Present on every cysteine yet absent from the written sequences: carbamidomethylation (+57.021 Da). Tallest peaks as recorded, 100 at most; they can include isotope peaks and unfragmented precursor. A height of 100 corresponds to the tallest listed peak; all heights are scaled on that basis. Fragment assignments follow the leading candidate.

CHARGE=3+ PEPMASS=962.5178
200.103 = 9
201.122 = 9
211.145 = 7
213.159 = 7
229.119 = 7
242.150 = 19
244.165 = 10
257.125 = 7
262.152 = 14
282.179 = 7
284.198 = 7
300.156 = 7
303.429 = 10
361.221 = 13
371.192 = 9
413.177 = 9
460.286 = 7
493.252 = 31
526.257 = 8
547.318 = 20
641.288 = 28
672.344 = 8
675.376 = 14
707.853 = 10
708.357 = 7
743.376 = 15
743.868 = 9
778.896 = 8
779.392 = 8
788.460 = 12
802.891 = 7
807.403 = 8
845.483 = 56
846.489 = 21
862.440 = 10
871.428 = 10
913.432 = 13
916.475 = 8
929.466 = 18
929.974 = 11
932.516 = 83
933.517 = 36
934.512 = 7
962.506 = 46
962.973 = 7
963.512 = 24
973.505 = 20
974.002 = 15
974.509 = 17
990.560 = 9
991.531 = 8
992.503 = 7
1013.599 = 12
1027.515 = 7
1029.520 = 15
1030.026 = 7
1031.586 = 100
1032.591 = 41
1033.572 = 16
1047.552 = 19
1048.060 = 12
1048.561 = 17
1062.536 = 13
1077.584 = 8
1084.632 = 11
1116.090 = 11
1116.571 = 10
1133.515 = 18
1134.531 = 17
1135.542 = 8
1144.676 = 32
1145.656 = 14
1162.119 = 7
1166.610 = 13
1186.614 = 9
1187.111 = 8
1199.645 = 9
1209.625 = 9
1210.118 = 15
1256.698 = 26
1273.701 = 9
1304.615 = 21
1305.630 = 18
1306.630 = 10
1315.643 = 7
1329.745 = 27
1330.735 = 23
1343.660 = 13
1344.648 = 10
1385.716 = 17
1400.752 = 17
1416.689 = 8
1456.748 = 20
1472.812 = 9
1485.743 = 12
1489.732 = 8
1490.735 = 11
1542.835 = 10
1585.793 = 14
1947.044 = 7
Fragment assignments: y10 (1031.586); y9 (932.516); y8 (845.483); parent(3+) (962.506); y10 iso1 (1032.591); y9 iso1 (933.517); y11 (1144.676); b6 (493.252); internal-PNNSID (641.288); y13 (1329.745); y8 iso1 (846.489); y5 (547.318); internal-QI (242.150); b12 (1133.515); b16(2+) (743.376); y6 (675.376); y2 (262.152); y3 (361.221); b14 (1343.660); y7 (788.460); b16 (1485.743); b15(2+) (707.853); y16 (1542.835); b19(2+) (871.428); b19-H2O(2+) (862.440); internal-PNNS (413.177); y26-NH3(2+) (1273.701); internal-SI (201.122); internal-AAG (200.103); b14(2+) (672.344); b17(2+) (778.896); b18(2+) (807.403); b17(2+) iso1 (779.392); internal-PIA (282.179); internal-IP (211.145); y4 (460.286); internal-IV (213.159); internal-ID (229.119); internal-AGQ (257.125); b15(2+) iso1 (708.357)
Possible peptides:
* GGHAGIPNNSIDPIAAAGQIVSGLQSVVSR: 0.90
PTMs: none; Monoisotopic mass: 2884.5155 Da; Error: +5.6 ppm; Share of listed intensity explained: 53%; Backbone bonds with an ion: 17 of 29; Organism: Bacillus atrophaeus; Neutral mass: 2884.532 Da; Order not shown by the fragments: G1-I6, P7-D12, P13-I14, S29-R30

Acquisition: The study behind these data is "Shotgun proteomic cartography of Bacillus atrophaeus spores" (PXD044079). The sample material stems from Bacillus atrophaeus ATCC 9372. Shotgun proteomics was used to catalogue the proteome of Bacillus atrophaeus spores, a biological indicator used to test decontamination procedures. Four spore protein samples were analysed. The sample: strain: ATCC 9372; material: spores; extract: SDS-PAGE single band, trypsin digest. The proteins underwent trypsin digestion. The measurements were made on Q Exactive HF.